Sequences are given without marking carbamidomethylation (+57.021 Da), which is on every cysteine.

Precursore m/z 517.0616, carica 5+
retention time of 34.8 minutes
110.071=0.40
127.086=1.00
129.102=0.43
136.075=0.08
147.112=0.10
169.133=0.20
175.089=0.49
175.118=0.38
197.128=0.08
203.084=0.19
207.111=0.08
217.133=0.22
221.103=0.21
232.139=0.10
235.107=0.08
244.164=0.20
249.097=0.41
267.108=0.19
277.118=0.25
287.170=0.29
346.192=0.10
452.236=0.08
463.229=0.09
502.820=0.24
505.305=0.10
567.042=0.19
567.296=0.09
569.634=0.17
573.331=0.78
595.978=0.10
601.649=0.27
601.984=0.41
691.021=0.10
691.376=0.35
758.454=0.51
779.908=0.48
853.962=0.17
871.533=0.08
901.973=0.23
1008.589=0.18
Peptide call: AMNPVEHPFGGGNHQHIGKPSTIR (confidence 90%)
Modifications: none; Precursor error: -2.0 ppm; Share of listed intensity explained: 56%; From protein: Large ribosomal subunit protein uL2 (RPL8, P62917); Taxon: Homo sapiens; Order taken from the database: A1-M2, N3-H7, P8-F9, G10-Q15, G18-K19, P20-I23
Peak labels:
| m/z | ion |
|---|---|
| 573.33 | y5 |
| 758.45 | y7 |
| 175.09 | a2 |
| 779.91 | y15++ |
| 249.10 | int. EH-H2O |
| 601.98 | y17+++ M+1 |
| 110.07 | imm. H |
| 175.12 | y1 |
| 287.17 | y5++ |
| 601.65 | y17+++ |
| 901.97 | y17++ |
| 169.13 | int. PV-CO |
| 267.11 | int. EH |
| 203.08 | b2 |
| 1008.59 | y9 |
| 463.23 | int. PVEH |
| 871.53 | y8 |
| 197.13 | int. PV |

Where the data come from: Sample: Homo sapiens. The peptide ions were fragmented by HCD.